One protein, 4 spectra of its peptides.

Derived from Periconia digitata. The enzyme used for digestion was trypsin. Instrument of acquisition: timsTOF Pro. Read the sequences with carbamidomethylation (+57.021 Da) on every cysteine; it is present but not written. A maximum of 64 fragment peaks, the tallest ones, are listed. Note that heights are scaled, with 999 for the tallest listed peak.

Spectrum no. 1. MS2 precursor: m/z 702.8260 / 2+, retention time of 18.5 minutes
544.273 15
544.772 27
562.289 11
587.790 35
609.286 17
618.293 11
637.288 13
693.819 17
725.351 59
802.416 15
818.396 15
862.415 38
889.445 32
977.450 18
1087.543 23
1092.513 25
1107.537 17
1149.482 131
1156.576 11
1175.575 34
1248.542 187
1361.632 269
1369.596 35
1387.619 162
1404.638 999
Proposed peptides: {"[+43.0058]-IVGDDHYNTATR": 0.85}
Ions assigned: 1404.638 (p), 1248.542 (y11), 1149.482 (y10), 725.351 (y6), 862.415 (y7), 977.450 (y8), 693.819 (p-H2O^2), 544.273 (y5-H2O), 562.289 (y5)

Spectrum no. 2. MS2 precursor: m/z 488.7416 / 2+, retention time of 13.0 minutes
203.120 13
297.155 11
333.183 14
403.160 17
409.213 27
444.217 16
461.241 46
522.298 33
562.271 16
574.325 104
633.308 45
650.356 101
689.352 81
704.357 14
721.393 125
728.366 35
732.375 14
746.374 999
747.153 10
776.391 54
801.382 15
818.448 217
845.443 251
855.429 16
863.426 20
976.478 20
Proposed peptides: {"MVGDLQSAR": 0.99}
Ions assigned: 746.374 (y7), 845.443 (y8), 574.325 (y5), 689.352 (y6), 461.241 (y4), 728.366 (y7-H2O), 976.478 (p), 403.160 (b4), 444.217 (y4-NH3), 333.183 (y3), 203.120 (a2)

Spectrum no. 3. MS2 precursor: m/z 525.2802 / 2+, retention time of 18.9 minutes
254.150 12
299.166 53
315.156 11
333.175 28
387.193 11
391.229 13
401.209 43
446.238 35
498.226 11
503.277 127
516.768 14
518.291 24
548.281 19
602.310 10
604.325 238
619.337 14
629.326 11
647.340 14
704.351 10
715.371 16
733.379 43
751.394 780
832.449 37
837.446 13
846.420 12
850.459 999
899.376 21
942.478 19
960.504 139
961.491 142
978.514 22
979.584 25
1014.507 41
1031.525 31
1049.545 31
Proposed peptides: {"AQVFTGIEGK": 0.99}
Ions assigned: 850.459 (y8), 751.394 (y7), 604.325 (y6), 961.491 (y9-NH3), 960.504 (y9-H2O), 503.277 (y5), 299.166 (b3), 733.379 (y7-H2O), 832.449 (y8-H2O), 446.238 (b4), 333.175 (y3), 978.514 (y9), 516.768 (p-NH3^2), 846.420 (b8)

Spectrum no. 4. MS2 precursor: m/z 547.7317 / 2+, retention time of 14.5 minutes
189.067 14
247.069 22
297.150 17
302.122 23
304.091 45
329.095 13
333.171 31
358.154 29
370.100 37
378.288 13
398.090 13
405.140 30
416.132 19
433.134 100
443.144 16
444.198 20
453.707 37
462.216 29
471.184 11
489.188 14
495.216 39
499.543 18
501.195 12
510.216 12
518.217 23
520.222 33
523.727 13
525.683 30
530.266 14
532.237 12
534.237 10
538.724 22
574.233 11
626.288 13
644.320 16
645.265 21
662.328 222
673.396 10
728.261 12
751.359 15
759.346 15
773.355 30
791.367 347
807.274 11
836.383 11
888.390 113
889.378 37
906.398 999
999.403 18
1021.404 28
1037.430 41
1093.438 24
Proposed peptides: {"GMDELSEADK": 0.99}
Ions assigned: 906.398 (y8), 791.367 (y7), 662.328 (y6), 888.390 (y8-H2O), 433.134 (b4), 304.091 (b3), 1037.430 (y9), 453.707 (y8^2), 889.378 (y8-NH3), 333.171 (y3), 405.140 (a4), 773.355 (y7-H2O), 358.154 (int DEL), 462.216 (y4), 538.724 (p-H2O^2), 444.198 (y4-H2O), 644.320 (y6-H2O), 189.067 (b2), 510.216 (y9-H2O^2)

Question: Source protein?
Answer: ATP synthase subunit beta (PDIGIT_LOCUS4140, A0A9W4U8R2).

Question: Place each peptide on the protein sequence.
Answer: IVGDDHYNTATR (398-409), GMDELSEADK (428-437), AQVFTGIEGK (457-466), MVGDLQSAR (495-503).

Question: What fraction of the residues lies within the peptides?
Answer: 41 of 516 amino acid residues (8%).